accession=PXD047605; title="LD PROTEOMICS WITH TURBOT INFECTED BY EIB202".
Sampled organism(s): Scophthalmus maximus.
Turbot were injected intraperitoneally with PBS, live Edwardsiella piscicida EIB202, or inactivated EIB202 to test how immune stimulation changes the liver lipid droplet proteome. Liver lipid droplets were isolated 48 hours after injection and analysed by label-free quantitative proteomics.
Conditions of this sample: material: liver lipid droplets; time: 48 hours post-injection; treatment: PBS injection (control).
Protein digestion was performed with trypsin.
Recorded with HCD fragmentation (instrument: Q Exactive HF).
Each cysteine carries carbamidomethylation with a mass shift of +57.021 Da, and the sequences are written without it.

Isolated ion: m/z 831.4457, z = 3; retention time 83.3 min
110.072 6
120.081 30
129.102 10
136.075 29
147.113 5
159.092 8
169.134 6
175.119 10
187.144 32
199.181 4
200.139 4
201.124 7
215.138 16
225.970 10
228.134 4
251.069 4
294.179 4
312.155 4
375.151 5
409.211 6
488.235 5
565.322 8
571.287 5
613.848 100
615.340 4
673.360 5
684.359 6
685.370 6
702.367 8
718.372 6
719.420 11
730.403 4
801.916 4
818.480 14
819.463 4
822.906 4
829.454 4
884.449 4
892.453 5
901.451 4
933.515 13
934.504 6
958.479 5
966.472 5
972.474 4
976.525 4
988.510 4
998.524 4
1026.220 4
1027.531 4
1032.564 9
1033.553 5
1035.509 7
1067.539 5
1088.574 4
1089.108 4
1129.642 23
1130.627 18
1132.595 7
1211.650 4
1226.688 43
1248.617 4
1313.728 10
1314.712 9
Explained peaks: 175.119 y1 +R; 719.420 y6; 818.480 y7 +V; 933.515 y8 +D; 1129.642 y10 +PV; 565.322 y10++; 1226.688 y11 +P; 613.848 y11++; 1313.728 y12 +S; 215.138 b2 +TI; 702.367 b7; 684.359 b7-H2O; 998.524 b10-H2O; 1248.617 b12-H2O; 187.144 a2; 200.139 internal LN-CO; 201.124 internal IS; 228.134 internal LN; 294.179 internal PPV; 312.155 internal PVD; 375.151 internal STAD; 409.211 internal PPVD; 120.081 imm(F); 136.075 imm(Y)
Peptide candidates:
#1 TISTADIISNYSPPVDVFLNLGR, 90%
Molecular formula: C112H178N28O36 | Precursor error: +7.8 ppm | Observed mass: 2491.315 Da